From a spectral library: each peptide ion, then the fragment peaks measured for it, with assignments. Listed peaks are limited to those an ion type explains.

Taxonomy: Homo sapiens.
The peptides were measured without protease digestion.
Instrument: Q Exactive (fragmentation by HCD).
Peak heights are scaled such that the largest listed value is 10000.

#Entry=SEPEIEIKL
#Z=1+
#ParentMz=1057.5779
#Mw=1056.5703
mz=84.081 int=1718 imm(K-NH3)
mz=86.097 int=5078 imm(L/I)
mz=260.197 int=2745 y2
mz=340.187 int=3982 internal PEI
mz=373.280 int=2437 y3
mz=443.175 int=2435 b4
mz=469.230 int=9717 internal EPEI
mz=502.325 int=3273 y4
mz=538.253 int=1762 b5-H2O
mz=556.261 int=3833 b5
mz=582.315 int=5395 internal PEIEI
mz=615.406 int=2297 y5
mz=667.293 int=4830 b6-H2O
mz=685.302 int=10000 b6
mz=710.411 int=2261 internal PEIEIK
mz=780.380 int=2886 b7-H2O
mz=798.386 int=5845 b7
mz=841.506 int=8043 y7
Probability: 0.99

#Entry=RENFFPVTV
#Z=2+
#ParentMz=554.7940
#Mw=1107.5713
mz=84.045 int=547 imm(E-H2O)
mz=102.055 int=804 imm(E)
mz=118.087 int=1829 y1
mz=120.081 int=5693 imm(F)
mz=201.124 int=1725 y2-H2O
mz=219.134 int=8521 y2
mz=280.166 int=711 internal PVT-H2O
mz=298.176 int=1752 internal PVT
mz=347.668 int=1641 b5²⁺
mz=396.196 int=886 b6²⁺
mz=397.245 int=912 y4-H2O
mz=415.254 int=991 y4
mz=496.254 int=485 b8²⁺
mz=547.263 int=3164 b4
mz=666.336 int=2089 a5
mz=694.330 int=10000 b5
mz=862.457 int=4575 a7
mz=890.451 int=6743 b7
mz=973.494 int=569 b8-H2O
mz=991.495 int=720 b8
Probability: 0.99

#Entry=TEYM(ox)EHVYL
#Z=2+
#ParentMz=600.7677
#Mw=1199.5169
mz=84.045 int=1335 imm(E-H2O)
mz=86.097 int=10000 imm(L/I)
mz=102.055 int=1416 imm(E)
mz=110.071 int=1130 imm(H)
mz=132.102 int=3687 y1
mz=136.076 int=5479 imm(Y)
mz=203.103 int=7725 a2
mz=231.098 int=6343 b2
mz=295.165 int=1888 y2
mz=404.149 int=673 b6²⁺
mz=513.210 int=564 internal M(ox)EHV
mz=577.207 int=1224 internal YM(ox)EH
mz=660.330 int=579 y5
mz=807.293 int=572 b6
mz=807.371 int=723 y6
mz=906.369 int=1350 b7
mz=970.432 int=3743 y7
Probability: 0.99